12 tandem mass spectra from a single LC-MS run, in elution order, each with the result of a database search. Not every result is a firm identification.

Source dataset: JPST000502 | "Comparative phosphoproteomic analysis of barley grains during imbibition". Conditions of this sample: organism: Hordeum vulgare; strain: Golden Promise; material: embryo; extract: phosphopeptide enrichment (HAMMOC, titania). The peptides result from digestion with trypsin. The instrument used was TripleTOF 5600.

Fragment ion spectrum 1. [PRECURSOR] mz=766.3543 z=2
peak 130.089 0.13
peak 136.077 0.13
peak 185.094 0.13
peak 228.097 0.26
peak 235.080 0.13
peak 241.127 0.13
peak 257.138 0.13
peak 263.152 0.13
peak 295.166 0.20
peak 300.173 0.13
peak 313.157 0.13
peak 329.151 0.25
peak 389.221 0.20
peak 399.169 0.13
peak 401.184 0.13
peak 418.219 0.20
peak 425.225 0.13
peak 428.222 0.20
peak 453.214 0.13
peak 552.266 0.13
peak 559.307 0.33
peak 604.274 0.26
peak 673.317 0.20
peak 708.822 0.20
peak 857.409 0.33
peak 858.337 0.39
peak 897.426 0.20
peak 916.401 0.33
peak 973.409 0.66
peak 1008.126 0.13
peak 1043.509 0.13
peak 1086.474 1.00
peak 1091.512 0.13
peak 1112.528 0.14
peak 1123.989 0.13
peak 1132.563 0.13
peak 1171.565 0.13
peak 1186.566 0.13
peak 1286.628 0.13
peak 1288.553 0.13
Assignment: TGSTVIGGTSSPY(+79.97)KP, probability 70% or TGSTVIGGTSS(+79.97)PYKP, probability 15% or none of these, probability 15%
The peaks do not settle the modification site.
Marked peaks, taking the likeliest candidate: 136.077 [Y immonium], 228.097 [b3-H2O], 329.151 [b4-H2O], 428.222 [b5-H2O], 559.307 [b6], 708.822 [b14²⁺], 973.409 [y9], 1086.474 [y10], 1286.628 [y12], 1288.553 [b13]

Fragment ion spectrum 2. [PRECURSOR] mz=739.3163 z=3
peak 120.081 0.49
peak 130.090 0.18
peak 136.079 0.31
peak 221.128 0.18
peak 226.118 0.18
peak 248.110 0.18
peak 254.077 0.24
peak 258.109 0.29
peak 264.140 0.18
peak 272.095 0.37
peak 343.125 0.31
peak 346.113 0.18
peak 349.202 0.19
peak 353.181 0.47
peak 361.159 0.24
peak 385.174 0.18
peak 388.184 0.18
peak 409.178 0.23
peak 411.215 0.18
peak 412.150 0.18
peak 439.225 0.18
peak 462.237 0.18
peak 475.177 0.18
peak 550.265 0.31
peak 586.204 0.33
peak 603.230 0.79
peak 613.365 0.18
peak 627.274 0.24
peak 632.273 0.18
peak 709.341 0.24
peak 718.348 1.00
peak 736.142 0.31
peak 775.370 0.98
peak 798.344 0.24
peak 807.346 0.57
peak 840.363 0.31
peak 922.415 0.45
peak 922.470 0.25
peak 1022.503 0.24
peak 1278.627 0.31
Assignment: DSSANQPAS(+79.97)PGTTFGPAGQMSK, probability 60% or DSSANQPASPGT(+79.97)TFGPAGQMSK, probability 15% or DSSANQPASPGTT(+79.97)FGPAGQMSK, probability 15%
The peaks do not settle the modification site.
Marked peaks, taking the likeliest candidate: 120.081 [F immonium], 226.118 [internal QP], 343.125 [b4-H2O], 388.184 [y8²⁺], 475.177 [b5], 550.265 [y5], 586.204 [b6-NH3], 603.230 [b6], 718.348 [y7], 775.370 [y8], 798.344 [y16-H2O²⁺], 807.346 [y16²⁺], 840.363 [b9-H3PO4], 1278.627 [y13]

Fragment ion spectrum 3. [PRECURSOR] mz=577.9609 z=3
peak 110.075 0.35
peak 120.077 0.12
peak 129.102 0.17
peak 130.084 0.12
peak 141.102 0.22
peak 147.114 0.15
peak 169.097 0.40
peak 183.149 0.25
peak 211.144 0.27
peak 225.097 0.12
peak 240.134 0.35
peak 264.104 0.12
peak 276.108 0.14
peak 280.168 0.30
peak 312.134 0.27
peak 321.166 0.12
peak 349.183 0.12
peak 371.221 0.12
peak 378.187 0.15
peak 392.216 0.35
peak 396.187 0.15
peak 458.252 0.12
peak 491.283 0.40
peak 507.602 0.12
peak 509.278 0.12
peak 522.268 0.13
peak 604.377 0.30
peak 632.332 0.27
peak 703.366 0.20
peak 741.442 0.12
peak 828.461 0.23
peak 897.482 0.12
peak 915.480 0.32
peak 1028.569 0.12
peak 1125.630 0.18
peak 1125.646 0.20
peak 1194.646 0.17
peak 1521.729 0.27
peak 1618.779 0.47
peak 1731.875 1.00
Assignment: LPAASS(+79.97)PLSSHLVSSAK, probability 55% or LPAAS(+79.97)SPLSSHLVSSAK, probability 20% or LPAAS(+79.97)SPISSHIVSSAK, probability 20%
Marked peaks, taking the likeliest candidate: 129.102 [y1-H2O], 130.084 [y1-NH3], 141.102 [internal PA-CO], 147.114 [y1], 169.097 [internal PA], 183.149 [a2], 211.144 [b2], 225.097 [internal SH], 240.134 [internal PAA], 312.134 [internal SSH], 371.221 [y7²⁺], 392.216 [y4], 458.252 [y9²⁺], 491.283 [y5], 509.278 [b6-H3PO4], 522.268 [internal PLSSH], 604.377 [y6], 828.461 [y8], 897.482 [y9-H2O], 915.480 [y9], 1028.569 [y10], 1125.630 [y11], 1194.646 [y12-H3PO4], 1521.729 [y15], 1618.779 [y16], 1731.875 [precursor]

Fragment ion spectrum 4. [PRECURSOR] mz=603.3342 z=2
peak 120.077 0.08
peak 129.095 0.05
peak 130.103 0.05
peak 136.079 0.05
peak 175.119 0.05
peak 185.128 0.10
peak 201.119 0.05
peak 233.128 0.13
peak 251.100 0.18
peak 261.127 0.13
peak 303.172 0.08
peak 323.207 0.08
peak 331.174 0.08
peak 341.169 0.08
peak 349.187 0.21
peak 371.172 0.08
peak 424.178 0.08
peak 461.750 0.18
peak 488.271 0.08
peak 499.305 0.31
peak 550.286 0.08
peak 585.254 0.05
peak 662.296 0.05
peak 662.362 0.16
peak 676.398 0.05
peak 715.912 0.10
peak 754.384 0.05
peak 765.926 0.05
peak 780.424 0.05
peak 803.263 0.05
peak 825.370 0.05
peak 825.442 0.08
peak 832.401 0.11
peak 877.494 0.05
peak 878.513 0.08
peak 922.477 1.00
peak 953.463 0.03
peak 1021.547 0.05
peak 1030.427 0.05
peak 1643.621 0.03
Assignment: ALVPYYPVAGR, probability 90%
Mass error: -5.5 ppm
Explained intensity: 47%
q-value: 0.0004
Marked peaks: 136.079 [Y immonium], 175.119 [y1], 185.128 [b2], 303.172 [y3], 461.750 [y8²⁺], 499.305 [y5], 662.362 [y6], 825.442 [y7], 922.477 [y8], 1021.547 [y9]

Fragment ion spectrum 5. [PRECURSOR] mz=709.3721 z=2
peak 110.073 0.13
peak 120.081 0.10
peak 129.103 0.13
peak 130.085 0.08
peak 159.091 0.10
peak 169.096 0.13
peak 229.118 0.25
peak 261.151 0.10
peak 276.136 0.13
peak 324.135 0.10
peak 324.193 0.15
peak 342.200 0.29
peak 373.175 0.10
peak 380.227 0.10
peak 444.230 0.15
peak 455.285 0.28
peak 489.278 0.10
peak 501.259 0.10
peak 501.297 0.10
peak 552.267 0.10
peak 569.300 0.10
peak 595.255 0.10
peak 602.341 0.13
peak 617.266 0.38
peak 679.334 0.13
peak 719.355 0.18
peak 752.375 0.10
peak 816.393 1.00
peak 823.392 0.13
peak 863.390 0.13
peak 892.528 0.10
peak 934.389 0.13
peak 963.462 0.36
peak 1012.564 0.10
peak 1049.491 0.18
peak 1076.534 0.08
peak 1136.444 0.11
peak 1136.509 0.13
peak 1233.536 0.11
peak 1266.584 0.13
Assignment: EVLLFPAM(+15.99)KPQE, probability 99%
Mass error: -1.9 ppm
Explained intensity: 48%
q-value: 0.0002
Marked peaks: 120.081 [F immonium], 169.096 [internal PA], 229.118 [b2], 276.136 [internal M(+15.99)K], 324.193 [b3-H2O], 342.200 [b3], 373.175 [y3], 444.230 [internal PAM(+15.99)K], 455.285 [b4], 501.259 [y4], 816.393 [y7], 963.462 [y8], 1076.534 [y9]

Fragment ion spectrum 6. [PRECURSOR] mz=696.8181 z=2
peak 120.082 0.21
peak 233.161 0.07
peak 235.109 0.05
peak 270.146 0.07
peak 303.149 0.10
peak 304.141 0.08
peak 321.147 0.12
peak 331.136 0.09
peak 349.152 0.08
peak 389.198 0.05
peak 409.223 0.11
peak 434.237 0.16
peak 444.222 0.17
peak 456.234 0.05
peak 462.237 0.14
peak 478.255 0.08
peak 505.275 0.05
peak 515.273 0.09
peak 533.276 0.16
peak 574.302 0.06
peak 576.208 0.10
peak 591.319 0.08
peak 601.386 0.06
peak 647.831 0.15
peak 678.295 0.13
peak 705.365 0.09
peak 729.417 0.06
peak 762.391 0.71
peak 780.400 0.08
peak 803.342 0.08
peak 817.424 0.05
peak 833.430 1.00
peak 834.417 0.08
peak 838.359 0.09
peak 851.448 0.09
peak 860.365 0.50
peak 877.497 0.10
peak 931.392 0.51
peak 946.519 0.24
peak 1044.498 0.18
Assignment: GGSFLAGNLS(+79.97)FSR, probability 90% or GGSFLAGNLSFS(+79.97)R, probability 10%
The peaks do not settle the modification site.
Mass error: -1.3 ppm
Explained intensity: 75%
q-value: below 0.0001
Marked peaks, taking the likeliest candidate: 120.082 [F immonium], 235.109 [internal SF], 331.136 [b4-H2O], 349.152 [b4], 409.223 [y3], 444.222 [b5-H2O], 462.237 [b5], 505.275 [a6], 533.276 [b6], 576.208 [y4], 591.319 [y5-H3PO4], 647.831 [precursor-H3PO4²⁺], 705.365 [y6-H3PO4], 762.391 [y7-H3PO4], 803.342 [y6], 817.424 [b9], 833.430 [y8-H3PO4], 860.365 [y7], 931.392 [y8], 946.519 [y9-H3PO4], 1044.498 [y9]

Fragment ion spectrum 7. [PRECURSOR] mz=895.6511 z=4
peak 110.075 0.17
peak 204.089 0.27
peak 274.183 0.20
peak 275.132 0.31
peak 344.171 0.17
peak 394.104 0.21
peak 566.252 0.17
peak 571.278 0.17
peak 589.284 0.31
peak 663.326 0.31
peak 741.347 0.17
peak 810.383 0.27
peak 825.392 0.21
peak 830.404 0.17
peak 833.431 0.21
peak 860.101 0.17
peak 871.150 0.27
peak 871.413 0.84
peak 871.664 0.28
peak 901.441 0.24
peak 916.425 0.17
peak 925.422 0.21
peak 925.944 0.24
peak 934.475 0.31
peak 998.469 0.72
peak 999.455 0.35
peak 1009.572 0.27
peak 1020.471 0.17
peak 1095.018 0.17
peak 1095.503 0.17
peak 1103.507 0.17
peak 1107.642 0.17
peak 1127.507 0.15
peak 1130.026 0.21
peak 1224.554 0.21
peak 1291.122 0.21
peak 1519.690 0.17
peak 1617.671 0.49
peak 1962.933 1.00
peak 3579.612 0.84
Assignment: HHVGSAPSGAPFESHFGFLPES(+79.97)PETSFM(+15.99)NQVR, probability 90%
Mass error: +1.1 ppm
Explained intensity: 50%
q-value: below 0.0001
Marked peaks: 274.183 [y2], 571.278 [b6-H2O], 589.284 [b6], 663.326 [y5], 810.383 [y6], 830.404 [b9], 833.431 [y7-CH4SO], 871.150 [precursor-H3PO4⁴⁺], 901.441 [b10], 916.425 [b18-H2O²⁺], 925.422 [b18²⁺], 934.475 [y8-CH4SO], 998.469 [b11], 1095.018 [b21²⁺], 1127.507 [y9], 1224.554 [y10], 1519.690 [y13-H3PO4], 1617.671 [y13], 1962.933 [b19]

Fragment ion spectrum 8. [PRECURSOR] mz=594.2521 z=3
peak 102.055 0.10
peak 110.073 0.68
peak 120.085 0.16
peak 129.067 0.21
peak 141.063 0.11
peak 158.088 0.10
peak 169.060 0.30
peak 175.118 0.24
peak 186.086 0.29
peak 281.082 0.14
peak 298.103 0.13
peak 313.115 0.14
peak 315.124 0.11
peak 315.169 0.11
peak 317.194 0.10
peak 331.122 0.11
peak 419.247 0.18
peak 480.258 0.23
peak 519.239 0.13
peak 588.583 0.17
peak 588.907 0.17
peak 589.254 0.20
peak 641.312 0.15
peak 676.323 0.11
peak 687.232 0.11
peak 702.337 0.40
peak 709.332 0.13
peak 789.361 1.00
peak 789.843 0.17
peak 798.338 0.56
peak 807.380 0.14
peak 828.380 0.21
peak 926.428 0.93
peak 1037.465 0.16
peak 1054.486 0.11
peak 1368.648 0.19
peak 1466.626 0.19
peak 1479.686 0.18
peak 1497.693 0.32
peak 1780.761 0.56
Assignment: GQESNLQHSLS(+79.97)C(+57.02)NAR, probability 99%
Mass error: -0.8 ppm
Explained intensity: 65%
Marked peaks: 102.055 [E immonium], 110.073 [H immonium], 169.060 [b2-NH3], 175.118 [y1], 186.086 [b2], 298.103 [b3-NH3], 315.124 [b3], 315.169 [internal SNL], 588.583 [precursor-NH3³⁺], 589.254 [y5-H3PO4], 641.312 [y11-H3PO4²⁺], 687.232 [y5], 702.337 [y6-H3PO4], 789.361 [y7-H3PO4], 798.338 [y13²⁺], 926.428 [y8-H3PO4], 1054.486 [y9-H3PO4], 1368.648 [y12-H3PO4], 1466.626 [y12], 1497.693 [y13-H3PO4]

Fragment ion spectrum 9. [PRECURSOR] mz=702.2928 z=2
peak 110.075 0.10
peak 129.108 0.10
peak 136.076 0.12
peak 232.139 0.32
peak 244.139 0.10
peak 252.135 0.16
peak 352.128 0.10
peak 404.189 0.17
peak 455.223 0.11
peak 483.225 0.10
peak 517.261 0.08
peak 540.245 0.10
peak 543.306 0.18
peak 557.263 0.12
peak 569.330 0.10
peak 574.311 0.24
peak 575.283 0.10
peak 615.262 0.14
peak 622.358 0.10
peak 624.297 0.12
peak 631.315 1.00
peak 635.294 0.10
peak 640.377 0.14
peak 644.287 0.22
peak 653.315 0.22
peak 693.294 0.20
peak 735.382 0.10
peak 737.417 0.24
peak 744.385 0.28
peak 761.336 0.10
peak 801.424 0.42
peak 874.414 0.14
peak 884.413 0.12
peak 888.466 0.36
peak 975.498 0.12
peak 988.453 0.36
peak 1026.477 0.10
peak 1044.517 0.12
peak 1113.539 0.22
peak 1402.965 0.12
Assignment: SSSS(+79.97)SSGLGGIGDGR, probability 60% or S(+79.97)SSSSSGLGGIGDGR, probability 15% or SS(+79.97)SSSSGLGGIGDGR, probability 10% or SSS(+79.97)SSSGLGGIGDGR, probability 10%
The peaks do not settle the modification site.
Marked peaks, taking the likeliest candidate: 232.139 [y2], 404.189 [y4], 557.263 [y6-NH3], 615.262 [y13²⁺], 631.315 [y7], 653.315 [precursor-H3PO4²⁺], 693.294 [precursor-H2O²⁺], 801.424 [y9], 888.466 [y10], 975.498 [y11], 1044.517 [y12-H3PO4]

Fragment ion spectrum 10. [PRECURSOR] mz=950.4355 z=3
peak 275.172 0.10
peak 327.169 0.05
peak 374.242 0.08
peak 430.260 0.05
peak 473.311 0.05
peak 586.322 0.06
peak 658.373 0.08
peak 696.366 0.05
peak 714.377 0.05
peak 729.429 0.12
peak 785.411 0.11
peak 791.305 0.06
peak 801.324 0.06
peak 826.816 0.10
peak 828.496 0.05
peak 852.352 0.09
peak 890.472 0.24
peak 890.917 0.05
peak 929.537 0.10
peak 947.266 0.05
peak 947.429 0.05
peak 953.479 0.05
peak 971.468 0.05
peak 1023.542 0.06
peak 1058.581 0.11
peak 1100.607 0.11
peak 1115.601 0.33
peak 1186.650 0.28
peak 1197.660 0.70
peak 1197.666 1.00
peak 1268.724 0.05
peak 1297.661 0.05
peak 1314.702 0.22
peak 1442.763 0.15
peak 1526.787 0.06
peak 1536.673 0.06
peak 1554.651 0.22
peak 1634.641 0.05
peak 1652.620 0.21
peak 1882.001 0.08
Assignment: T(+79.97)ASSSSSLSDASAYDAAPPIPVQYLDR, probability 10% or TASS(+79.97)SSSLSDASAYDAAPPIPVQYLDR, probability 10% or TASSS(+79.97)SSLSDASAYDAAPPIPVQYLDR, probability 10% or TAS(+79.97)SSSSLSDASAYDAAPPIPVQYLDR, probability 5% or none of these, probability 65%
The peaks do not settle the modification site.
Marked peaks, taking the likeliest candidate: 890.472 [y7], 1100.607 [y9], 1197.660 [y10], 1554.651 [b17-H3PO4], 1652.620 [b17]
Apparently also in the isolation window: TGSVLQQAGETVANAVVGAK (2+, m/z 950.51): 275.172 [y3], 374.242 [y4], 473.311 [y5], 586.322 [b6], 714.377 [b7], 785.411 [b8], 828.496 [y9], 929.537 [y10], 1058.581 [y11], 1115.601 [y12], 1314.702 [y14], 1442.763 [y15], 1526.787 [b16]

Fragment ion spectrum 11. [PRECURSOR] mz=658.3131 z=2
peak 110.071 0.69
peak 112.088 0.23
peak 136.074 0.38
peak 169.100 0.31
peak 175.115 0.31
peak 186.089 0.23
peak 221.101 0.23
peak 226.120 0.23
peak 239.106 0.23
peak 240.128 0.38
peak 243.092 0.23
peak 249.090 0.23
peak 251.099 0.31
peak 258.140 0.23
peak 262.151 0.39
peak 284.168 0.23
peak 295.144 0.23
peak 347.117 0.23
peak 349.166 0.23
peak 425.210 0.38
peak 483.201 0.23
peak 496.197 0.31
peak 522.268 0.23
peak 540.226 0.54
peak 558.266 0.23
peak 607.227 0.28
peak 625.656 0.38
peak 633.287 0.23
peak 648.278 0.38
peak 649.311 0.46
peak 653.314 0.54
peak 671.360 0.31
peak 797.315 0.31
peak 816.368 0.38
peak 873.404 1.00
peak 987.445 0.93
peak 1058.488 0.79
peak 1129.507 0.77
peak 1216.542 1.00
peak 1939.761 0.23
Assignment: VSAANGYIDYDK, probability 99%
Mass error: +1.9 ppm
Explained intensity: 50%
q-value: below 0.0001
Marked peaks: 136.074 [Y immonium], 169.100 [b2-H2O], 258.140 [b3], 425.210 [y3], 540.226 [y4], 649.311 [precursor-H2O²⁺], 653.314 [y5], 816.368 [y6], 873.404 [y7], 987.445 [y8], 1058.488 [y9], 1129.507 [y10], 1216.542 [y11]

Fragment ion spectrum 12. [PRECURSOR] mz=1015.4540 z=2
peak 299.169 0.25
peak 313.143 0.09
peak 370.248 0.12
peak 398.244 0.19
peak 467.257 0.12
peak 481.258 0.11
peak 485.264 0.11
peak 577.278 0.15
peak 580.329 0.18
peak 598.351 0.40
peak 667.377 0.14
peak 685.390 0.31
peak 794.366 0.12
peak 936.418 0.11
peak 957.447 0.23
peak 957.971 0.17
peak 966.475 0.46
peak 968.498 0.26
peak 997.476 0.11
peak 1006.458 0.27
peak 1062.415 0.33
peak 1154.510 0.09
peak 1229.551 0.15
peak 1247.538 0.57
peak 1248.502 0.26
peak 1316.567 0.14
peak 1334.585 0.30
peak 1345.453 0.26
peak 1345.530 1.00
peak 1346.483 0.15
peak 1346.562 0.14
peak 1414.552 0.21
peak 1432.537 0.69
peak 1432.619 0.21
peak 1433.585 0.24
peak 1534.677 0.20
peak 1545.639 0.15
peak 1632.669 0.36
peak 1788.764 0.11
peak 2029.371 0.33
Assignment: LQGVSISPADGSSSSGGAS(+79.97)ASK, probability 20% or LQGVSISPADGSSSSGGASAS(+79.97)K, probability 20% or LQGVSISPADGSSSS(+79.97)GGASASK, probability 20% or LQGVSISPADGSSS(+79.97)SGGASASK, probability 15% or none of these, probability 25%
The peaks do not settle the modification site.
Marked peaks, taking the likeliest candidate: 299.169 [b3], 398.244 [b4], 467.257 [b5-H2O], 485.264 [b5], 598.351 [b6], 667.377 [b7-H2O], 685.390 [b7], 966.475 [precursor-H3PO4²⁺], 968.498 [b10], 1006.458 [precursor-H2O²⁺], 1062.415 [y12], 1247.538 [y15-H3PO4], 1334.585 [y16-H3PO4], 1345.530 [y15], 1414.552 [y16-H2O], 1432.537 [y16], 1534.677 [y18-H3PO4], 1545.639 [y17], 1632.669 [y18], 1788.764 [y20]